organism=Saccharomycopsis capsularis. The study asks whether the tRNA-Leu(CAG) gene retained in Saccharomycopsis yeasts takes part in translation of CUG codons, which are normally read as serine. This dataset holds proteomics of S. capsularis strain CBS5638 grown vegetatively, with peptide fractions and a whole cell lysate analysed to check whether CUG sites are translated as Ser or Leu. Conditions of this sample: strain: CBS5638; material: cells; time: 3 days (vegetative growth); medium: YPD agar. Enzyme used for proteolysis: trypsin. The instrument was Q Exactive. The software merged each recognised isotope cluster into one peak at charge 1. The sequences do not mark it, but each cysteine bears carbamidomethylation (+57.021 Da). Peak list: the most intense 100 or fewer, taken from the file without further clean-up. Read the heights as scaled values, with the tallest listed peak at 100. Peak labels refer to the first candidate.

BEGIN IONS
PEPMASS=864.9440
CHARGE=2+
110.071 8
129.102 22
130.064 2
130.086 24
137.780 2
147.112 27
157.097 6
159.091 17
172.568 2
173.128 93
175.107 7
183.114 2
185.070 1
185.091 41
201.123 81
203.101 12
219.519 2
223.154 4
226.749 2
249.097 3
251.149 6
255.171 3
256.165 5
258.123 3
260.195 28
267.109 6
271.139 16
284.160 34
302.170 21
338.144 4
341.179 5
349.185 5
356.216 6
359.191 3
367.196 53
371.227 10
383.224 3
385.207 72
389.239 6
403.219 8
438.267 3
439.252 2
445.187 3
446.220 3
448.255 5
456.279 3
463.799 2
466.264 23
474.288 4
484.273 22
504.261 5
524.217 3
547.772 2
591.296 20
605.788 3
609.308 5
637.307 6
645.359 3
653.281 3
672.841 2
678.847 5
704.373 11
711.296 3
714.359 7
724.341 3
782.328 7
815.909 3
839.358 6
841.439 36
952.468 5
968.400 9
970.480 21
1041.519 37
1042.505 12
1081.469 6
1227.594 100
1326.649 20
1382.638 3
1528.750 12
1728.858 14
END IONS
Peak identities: none
Sequence: no reliable match
Neutral mass: 1727.873 Da